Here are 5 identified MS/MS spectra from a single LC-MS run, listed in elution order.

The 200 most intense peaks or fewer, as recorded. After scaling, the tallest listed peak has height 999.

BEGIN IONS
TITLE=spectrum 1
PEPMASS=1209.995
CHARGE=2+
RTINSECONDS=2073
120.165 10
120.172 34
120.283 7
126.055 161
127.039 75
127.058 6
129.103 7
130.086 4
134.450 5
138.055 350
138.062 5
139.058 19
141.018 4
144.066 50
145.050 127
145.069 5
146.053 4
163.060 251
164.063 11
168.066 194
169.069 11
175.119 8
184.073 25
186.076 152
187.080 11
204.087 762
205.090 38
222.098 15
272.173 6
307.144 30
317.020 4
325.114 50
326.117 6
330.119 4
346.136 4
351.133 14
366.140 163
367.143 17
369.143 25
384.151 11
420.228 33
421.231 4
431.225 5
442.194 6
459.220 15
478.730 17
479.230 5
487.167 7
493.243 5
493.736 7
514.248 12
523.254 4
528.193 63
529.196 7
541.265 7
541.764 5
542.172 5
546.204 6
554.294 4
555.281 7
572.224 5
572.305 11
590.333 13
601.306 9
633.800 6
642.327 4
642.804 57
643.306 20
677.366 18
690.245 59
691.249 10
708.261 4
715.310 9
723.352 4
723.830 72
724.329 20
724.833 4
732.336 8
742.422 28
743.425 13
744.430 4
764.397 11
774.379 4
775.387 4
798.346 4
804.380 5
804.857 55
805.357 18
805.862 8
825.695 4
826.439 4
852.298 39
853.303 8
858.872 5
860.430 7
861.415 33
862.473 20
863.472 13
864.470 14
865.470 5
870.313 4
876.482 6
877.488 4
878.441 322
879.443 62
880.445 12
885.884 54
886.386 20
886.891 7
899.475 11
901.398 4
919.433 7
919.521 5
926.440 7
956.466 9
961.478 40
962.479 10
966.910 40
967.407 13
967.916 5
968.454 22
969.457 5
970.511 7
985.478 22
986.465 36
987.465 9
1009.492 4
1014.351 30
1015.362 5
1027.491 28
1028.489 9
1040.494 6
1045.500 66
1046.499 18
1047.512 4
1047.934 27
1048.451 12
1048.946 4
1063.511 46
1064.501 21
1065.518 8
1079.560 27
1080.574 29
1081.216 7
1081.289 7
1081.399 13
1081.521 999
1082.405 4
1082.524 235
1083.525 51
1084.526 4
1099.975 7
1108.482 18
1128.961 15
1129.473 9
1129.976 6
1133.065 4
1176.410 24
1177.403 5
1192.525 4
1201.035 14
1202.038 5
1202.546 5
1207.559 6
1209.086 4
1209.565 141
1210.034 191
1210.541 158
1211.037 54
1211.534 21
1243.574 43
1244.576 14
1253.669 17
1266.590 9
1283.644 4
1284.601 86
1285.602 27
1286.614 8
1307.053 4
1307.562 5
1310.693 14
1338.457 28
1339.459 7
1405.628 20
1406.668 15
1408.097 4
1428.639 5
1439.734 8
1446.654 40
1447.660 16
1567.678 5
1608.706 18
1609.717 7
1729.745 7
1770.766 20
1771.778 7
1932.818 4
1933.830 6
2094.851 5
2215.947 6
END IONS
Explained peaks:
  307.144 y(2) +C[Carbamidomethyl]K
  420.228 y(3) +I
  590.333 y(5) +GI
  677.366 y(6) +S
  764.397 y(7) +S
  459.220 b(5)
  572.305 b(6) +I
  129.103 y(1)-H2O
  184.073 b(2)-H2O
  431.225 a(5)
  138.055 HexNAc fragment oxonium
  144.066 HexNAc fragment oxonium
  168.066 HexNAc-2H2O oxonium
  186.076 HexNAc-H2O oxonium
  204.087 HexNAc oxonium
  366.140 HexHexNAc oxonium
  528.193 Hex2HexNAc oxonium
  642.804 Y2(2+)
  723.830 Y3(2+)
  804.857 Y4(2+)
  878.441 Y0
  885.884 Y5(2+)
  1081.521 Y1
  1284.601 Y2
  1446.654 Y3
  1608.706 Y4
  1770.766 Y5
  139.058 HexNAc fragment oxonium 13C
  145.069 HexNAc fragment oxonium 13C
  169.069 HexNAc-2H2O oxonium 13C
  187.080 HexNAc-H2O oxonium 13C
  205.090 HexNAc oxonium 13C
  367.143 HexHexNAc oxonium 13C
  421.231 y(3) 13C
  529.196 Hex2HexNAc oxonium 13C
  643.306 Y2(2+) 13C
  724.329 Y3(2+) 13C
  724.833 Y3(2+) 13C2
  805.357 Y4(2+) 13C
  805.862 Y4(2+) 13C2
  879.443 Y0 13C
  880.445 Y0 13C2
  886.386 Y5(2+) 13C
  886.891 Y5(2+) 13C2
  1082.524 Y1 13C
  1083.525 Y1 13C2
  1084.526 Y1 13C3
  1285.602 Y2 13C
  1286.614 Y2 13C2
  1447.660 Y3 13C
  1609.717 Y4 13C
  1771.778 Y5 13C
Proposed peptides: {"N[Glycan:HexNAc2Hex7]SSGIIC[Carbamidomethyl]K": 0.90}

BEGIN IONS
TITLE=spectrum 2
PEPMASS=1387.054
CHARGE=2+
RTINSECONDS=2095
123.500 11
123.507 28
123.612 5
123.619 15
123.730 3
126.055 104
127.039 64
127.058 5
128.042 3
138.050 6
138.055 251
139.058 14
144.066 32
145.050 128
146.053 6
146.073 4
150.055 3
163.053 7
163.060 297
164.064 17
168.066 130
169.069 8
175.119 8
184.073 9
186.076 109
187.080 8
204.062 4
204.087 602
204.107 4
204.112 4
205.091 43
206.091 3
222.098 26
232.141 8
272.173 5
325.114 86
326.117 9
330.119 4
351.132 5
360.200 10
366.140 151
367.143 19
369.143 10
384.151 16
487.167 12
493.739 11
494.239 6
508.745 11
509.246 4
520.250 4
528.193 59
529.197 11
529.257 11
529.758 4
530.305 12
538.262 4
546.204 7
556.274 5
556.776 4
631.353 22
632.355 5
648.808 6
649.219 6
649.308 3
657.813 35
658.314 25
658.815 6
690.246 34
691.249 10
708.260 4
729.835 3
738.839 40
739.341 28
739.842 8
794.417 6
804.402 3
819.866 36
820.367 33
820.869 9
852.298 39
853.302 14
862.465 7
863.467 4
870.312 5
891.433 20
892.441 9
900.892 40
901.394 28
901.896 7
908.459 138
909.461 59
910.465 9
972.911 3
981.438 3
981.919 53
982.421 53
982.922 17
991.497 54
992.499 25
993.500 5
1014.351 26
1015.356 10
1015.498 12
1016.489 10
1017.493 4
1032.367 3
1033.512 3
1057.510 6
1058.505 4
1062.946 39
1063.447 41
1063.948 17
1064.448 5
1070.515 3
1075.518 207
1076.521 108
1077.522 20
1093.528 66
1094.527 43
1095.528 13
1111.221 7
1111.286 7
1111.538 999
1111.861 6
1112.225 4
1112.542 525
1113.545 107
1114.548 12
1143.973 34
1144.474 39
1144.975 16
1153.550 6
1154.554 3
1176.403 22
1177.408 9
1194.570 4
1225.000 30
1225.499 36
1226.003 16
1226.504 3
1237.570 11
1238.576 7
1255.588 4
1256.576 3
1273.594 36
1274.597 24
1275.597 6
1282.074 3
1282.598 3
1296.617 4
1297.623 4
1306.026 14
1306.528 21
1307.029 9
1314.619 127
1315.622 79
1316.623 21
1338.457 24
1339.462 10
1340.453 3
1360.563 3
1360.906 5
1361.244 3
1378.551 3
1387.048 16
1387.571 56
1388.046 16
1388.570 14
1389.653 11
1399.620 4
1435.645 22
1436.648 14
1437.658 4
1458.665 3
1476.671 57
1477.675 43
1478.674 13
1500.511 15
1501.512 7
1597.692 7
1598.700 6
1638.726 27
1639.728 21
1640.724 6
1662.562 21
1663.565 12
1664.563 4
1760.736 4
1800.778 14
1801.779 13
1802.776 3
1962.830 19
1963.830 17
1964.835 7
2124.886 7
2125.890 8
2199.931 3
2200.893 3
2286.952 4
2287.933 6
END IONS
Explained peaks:
  360.200 y(3) +QGR
  530.305 y(5) +GI
  631.353 y(6) +T
  138.055 HexNAc fragment oxonium
  144.066 HexNAc fragment oxonium
  168.066 HexNAc-2H2O oxonium
  186.076 HexNAc-H2O oxonium
  204.087 HexNAc oxonium
  366.140 HexHexNAc oxonium
  528.193 Hex2HexNAc oxonium
  657.813 Y2(2+)
  738.839 Y3(2+)
  819.866 Y4(2+)
  900.892 Y5(2+)
  908.459 Y0
  1111.538 Y1
  1314.619 Y2
  1476.671 Y3
  1638.726 Y4
  1800.778 Y5
  1387.048 parent(2+)
  139.058 HexNAc fragment oxonium 13C
  169.069 HexNAc-2H2O oxonium 13C
  187.080 HexNAc-H2O oxonium 13C
  205.091 HexNAc oxonium 13C
  206.091 HexNAc oxonium 13C2
  367.143 HexHexNAc oxonium 13C
  529.197 Hex2HexNAc oxonium 13C
  632.355 y(6) 13C
  658.314 Y2(2+) 13C
  658.815 Y2(2+) 13C2
  739.341 Y3(2+) 13C
  739.842 Y3(2+) 13C2
  820.367 Y4(2+) 13C
  820.869 Y4(2+) 13C2
  901.394 Y5(2+) 13C
  901.896 Y5(2+) 13C2
  909.461 Y0 13C
  910.465 Y0 13C2
  1112.542 Y1 13C
  1113.545 Y1 13C2
  1114.548 Y1 13C3
  1315.622 Y2 13C
  1316.623 Y2 13C2
  1477.675 Y3 13C
  1478.674 Y3 13C2
  1639.728 Y4 13C
  1640.724 Y4 13C2
  1801.779 Y5 13C
  1802.776 Y5 13C2
Proposed peptides: {"N[Glycan:HexNAc2Hex9]YTGIQGR": 0.90}

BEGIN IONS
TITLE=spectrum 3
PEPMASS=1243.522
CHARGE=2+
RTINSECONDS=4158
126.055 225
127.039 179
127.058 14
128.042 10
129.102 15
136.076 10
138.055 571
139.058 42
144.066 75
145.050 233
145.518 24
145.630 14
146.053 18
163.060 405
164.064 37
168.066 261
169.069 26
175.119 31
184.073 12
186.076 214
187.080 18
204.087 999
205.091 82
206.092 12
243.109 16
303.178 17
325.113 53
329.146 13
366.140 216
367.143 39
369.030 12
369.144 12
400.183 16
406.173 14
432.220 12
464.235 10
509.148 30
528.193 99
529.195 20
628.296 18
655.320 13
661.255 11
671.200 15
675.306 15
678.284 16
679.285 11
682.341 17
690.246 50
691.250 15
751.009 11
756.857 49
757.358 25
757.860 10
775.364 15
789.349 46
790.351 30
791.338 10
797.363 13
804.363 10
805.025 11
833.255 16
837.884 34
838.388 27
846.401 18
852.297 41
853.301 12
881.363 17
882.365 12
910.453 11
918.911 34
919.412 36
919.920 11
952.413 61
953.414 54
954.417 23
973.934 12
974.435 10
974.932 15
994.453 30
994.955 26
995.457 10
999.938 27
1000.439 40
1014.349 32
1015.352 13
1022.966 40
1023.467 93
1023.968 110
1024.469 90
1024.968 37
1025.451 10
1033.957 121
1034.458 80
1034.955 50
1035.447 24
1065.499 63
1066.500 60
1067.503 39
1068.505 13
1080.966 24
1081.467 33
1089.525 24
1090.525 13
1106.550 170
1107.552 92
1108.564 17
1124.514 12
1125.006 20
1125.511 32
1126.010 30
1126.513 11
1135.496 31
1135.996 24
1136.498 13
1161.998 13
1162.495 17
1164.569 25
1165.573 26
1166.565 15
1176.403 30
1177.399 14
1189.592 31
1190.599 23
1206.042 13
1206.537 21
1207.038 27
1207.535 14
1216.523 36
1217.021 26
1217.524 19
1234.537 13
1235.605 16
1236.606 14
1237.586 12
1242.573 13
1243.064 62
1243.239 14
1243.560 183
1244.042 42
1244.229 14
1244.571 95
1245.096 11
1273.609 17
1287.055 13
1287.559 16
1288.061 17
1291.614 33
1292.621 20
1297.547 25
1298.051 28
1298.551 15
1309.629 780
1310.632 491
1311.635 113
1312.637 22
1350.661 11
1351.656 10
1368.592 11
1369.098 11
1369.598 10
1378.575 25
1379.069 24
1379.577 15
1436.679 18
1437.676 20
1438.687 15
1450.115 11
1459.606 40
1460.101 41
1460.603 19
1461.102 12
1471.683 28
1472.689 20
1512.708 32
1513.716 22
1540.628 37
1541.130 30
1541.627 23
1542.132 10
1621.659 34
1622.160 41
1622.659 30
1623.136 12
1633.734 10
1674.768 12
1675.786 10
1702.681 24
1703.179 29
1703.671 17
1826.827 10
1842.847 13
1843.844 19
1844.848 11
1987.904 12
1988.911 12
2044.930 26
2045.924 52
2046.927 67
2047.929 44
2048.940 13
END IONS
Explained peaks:
  329.146 b(3) +AEQ
  400.183 b(4) +A
  628.296 b(6) +LD
  775.364 b(7) +F
  846.401 b(8) +A
  129.102 y(1)-H2O
  138.055 HexNAc fragment oxonium
  144.066 HexNAc fragment oxonium
  168.066 HexNAc-2H2O oxonium
  186.076 HexNAc-H2O oxonium
  204.087 HexNAc oxonium
  366.140 HexHexNAc oxonium
  528.193 Hex2HexNAc oxonium
  655.320 Y1(2+)
  756.857 Y2(2+)
  837.884 Y3(2+)
  918.911 Y4(2+)
  999.938 Y5(2+)
  1106.550 Y0
  1309.629 Y1
  1512.708 Y2
  1674.768 Y3
  139.058 HexNAc fragment oxonium 13C
  169.069 HexNAc-2H2O oxonium 13C
  187.080 HexNAc-H2O oxonium 13C
  205.091 HexNAc oxonium 13C
  206.092 HexNAc oxonium 13C2
  367.143 HexHexNAc oxonium 13C
  529.195 Hex2HexNAc oxonium 13C
  757.358 Y2(2+) 13C
  757.860 Y2(2+) 13C2
  838.388 Y3(2+) 13C
  919.412 Y4(2+) 13C
  919.920 Y4(2+) 13C2
  1000.439 Y5(2+) 13C
  1107.552 Y0 13C
  1108.564 Y0 13C2
  1310.632 Y1 13C
  1311.635 Y1 13C2
  1312.637 Y1 13C3
  1513.716 Y2 13C
Proposed peptides: {"AEQALDFAN[Glycan:HexNAc2Hex6]K isolated at M+1": 0.90}

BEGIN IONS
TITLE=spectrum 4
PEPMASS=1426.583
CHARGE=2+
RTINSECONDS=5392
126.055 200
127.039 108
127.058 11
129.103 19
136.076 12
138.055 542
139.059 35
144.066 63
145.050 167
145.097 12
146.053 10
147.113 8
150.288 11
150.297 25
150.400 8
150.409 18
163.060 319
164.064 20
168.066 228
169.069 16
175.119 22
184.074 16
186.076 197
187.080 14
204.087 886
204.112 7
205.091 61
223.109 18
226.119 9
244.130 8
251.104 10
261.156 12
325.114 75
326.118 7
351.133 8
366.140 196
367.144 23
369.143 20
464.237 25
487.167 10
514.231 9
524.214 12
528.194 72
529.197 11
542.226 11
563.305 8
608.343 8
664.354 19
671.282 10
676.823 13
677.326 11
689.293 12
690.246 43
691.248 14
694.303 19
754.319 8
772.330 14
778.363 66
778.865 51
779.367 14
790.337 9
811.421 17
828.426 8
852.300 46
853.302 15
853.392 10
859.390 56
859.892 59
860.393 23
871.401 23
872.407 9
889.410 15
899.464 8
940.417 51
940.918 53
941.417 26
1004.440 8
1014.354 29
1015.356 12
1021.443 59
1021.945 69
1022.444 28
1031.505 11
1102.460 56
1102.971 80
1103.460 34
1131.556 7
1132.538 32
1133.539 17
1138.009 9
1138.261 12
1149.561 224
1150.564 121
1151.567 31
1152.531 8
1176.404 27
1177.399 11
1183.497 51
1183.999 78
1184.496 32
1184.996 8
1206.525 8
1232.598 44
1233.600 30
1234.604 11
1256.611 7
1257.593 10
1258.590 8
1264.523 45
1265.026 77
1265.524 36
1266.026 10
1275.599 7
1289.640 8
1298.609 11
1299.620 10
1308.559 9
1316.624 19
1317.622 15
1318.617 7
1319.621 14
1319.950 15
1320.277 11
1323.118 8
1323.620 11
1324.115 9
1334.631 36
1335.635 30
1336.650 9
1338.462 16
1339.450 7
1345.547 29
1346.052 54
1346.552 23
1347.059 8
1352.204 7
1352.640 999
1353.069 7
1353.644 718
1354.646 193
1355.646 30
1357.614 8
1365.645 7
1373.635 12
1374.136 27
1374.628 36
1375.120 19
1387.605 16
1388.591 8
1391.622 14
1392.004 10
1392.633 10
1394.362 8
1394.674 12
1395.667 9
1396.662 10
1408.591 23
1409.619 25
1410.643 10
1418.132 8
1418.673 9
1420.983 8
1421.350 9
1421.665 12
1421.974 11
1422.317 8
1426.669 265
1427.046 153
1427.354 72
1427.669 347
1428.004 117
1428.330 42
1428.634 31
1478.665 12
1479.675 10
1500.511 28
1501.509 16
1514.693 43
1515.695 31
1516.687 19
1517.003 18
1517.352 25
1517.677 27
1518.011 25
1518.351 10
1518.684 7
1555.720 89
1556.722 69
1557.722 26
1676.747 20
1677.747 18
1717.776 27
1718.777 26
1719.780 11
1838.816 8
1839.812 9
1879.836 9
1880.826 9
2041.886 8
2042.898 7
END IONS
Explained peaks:
  261.156 y(2) +NK
  251.104 b(2) +SY
  542.226 b(5) +AGY
  689.293 b(6) +F
  889.410 b(8) +TV
  129.103 y(1)-H2O
  524.214 b(5)-H2O
  772.330 b(7)-H2O
  871.401 b(8)-H2O
  223.109 a(2)
  514.231 a(5)
  138.055 HexNAc fragment oxonium
  144.066 HexNAc fragment oxonium
  168.066 HexNAc-2H2O oxonium
  186.076 HexNAc-H2O oxonium
  204.087 HexNAc oxonium
  366.140 HexHexNAc oxonium
  528.194 Hex2HexNAc oxonium
  676.823 Y1(2+)
  778.363 Y2(2+)
  859.390 Y3(2+)
  940.417 Y4(2+)
  1021.443 Y5(2+)
  1149.561 Y0
  1352.640 Y1
  1555.720 Y2
  1717.776 Y3
  136.076 Y immonium
  139.059 HexNAc fragment oxonium 13C
  169.069 HexNAc-2H2O oxonium 13C
  187.080 HexNAc-H2O oxonium 13C
  205.091 HexNAc oxonium 13C
  367.144 HexHexNAc oxonium 13C
  529.197 Hex2HexNAc oxonium 13C
  677.326 Y1(2+) 13C
  778.865 Y2(2+) 13C
  779.367 Y2(2+) 13C2
  859.892 Y3(2+) 13C
  860.393 Y3(2+) 13C2
  872.407 b(8)-H2O 13C
  940.918 Y4(2+) 13C
  941.417 Y4(2+) 13C2
  1021.945 Y5(2+) 13C
  1022.444 Y5(2+) 13C2
  1150.564 Y0 13C
  1151.567 Y0 13C2
  1353.644 Y1 13C
  1354.646 Y1 13C2
  1355.646 Y1 13C3
  1556.722 Y2 13C
  1557.722 Y2 13C2
  1718.777 Y3 13C
  1719.780 Y3 13C2
Proposed peptides: {"SYAGYFTVN[Glycan:HexNAc2Hex8]K": 0.90}

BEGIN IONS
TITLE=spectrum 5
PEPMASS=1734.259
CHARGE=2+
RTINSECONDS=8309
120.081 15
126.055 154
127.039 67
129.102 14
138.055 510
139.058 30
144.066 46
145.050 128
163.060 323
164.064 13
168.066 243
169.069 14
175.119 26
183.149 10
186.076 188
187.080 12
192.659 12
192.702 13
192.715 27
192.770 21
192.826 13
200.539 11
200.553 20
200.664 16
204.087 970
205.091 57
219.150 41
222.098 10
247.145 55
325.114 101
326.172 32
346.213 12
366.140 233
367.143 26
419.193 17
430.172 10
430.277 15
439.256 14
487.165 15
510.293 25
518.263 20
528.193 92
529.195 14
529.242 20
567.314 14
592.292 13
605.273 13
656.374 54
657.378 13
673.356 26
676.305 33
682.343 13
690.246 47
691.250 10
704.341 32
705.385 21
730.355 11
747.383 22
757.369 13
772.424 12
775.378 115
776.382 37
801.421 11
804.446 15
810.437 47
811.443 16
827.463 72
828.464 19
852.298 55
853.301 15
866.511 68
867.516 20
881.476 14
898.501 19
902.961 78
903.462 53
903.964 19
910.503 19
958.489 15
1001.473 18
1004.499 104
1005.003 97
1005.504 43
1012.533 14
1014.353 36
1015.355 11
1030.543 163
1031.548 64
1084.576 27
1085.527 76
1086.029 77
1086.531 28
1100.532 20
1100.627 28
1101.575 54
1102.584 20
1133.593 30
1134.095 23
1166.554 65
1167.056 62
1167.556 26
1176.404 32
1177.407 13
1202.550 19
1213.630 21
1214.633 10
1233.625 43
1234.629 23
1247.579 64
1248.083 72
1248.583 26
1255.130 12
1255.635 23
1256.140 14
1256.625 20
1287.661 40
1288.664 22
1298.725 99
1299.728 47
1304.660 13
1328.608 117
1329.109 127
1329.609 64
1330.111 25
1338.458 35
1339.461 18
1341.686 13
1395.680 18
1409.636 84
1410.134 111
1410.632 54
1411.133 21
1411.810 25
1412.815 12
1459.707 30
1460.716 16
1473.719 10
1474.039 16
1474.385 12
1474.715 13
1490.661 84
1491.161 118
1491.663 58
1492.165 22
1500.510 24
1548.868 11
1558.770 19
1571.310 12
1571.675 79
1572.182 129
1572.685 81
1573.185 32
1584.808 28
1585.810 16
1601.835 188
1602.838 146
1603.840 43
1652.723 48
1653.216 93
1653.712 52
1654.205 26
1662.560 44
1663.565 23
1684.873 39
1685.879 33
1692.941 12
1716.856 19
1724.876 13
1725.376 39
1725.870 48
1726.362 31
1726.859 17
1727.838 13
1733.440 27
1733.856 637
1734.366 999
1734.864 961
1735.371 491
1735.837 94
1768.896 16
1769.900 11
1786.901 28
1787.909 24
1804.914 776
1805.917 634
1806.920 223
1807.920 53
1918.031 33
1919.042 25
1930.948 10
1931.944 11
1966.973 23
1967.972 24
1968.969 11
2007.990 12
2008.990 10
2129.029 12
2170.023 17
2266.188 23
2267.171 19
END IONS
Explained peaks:
  827.463 y(7)
  898.501 y(8) +A
  1084.576 y(9) +W
  247.145 b(2) +VF
  518.263 b(5) +VGD
  704.341 b(6) +W
  775.378 b(7) +A
  1001.473 b(9) +PE
  1213.630 b(11) +VL
  129.102 y(1)-H2O
  810.437 y(7)-NH3
  881.476 y(8)-NH3
  757.369 b(7)-H2O
  219.150 a(2)
  747.383 a(7)
  138.055 HexNAc fragment oxonium
  144.066 HexNAc fragment oxonium
  168.066 HexNAc-2H2O oxonium
  186.076 HexNAc-H2O oxonium
  204.087 HexNAc oxonium
  366.140 HexHexNAc oxonium
  528.193 Hex2HexNAc oxonium
  902.961 Y1(2+)
  1004.499 Y2(2+)
  1085.527 Y3(2+)
  1166.554 Y4(2+)
  1247.579 Y5(2+)
  1601.835 Y0
  1804.914 Y1
  326.172 PEV internal
  419.193 FVGD internal
  430.172 GDWA internal
  439.256 PEVL internal
  567.314 PEVLQ internal
  120.081 F immonium
  139.058 HexNAc fragment oxonium 13C
  169.069 HexNAc-2H2O oxonium 13C
  187.080 HexNAc-H2O oxonium 13C
  205.091 HexNAc oxonium 13C
  367.143 HexHexNAc oxonium 13C
  529.195 Hex2HexNAc oxonium 13C
  776.382 b(7) 13C
  811.443 y(7)-NH3 13C
  828.464 y(7) 13C
  903.462 Y1(2+) 13C
  903.964 Y1(2+) 13C2
  1005.003 Y2(2+) 13C
  1005.504 Y2(2+) 13C2
  1086.029 Y3(2+) 13C
  1086.531 Y3(2+) 13C2
  1167.056 Y4(2+) 13C
  1167.556 Y4(2+) 13C2
  1214.633 b(11) 13C
  1248.083 Y5(2+) 13C
  1248.583 Y5(2+) 13C2
  1602.838 Y0 13C
  1603.840 Y0 13C2
  1805.917 Y1 13C
  1806.920 Y1 13C2
  1807.920 Y1 13C3
Proposed peptides: {"VFVGDWAPEVLQNK, glycosylated (about 1865 Da of glycan, composition uncertain), taking the precursor as the M+1 isotope peak": 0.90}

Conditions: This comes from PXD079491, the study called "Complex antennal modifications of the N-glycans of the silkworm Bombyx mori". The sample originates from Bombyx mori. Cleavage enzyme: trypsin. Precursors were fragmented using HCD; instrument: Q Exactive HF.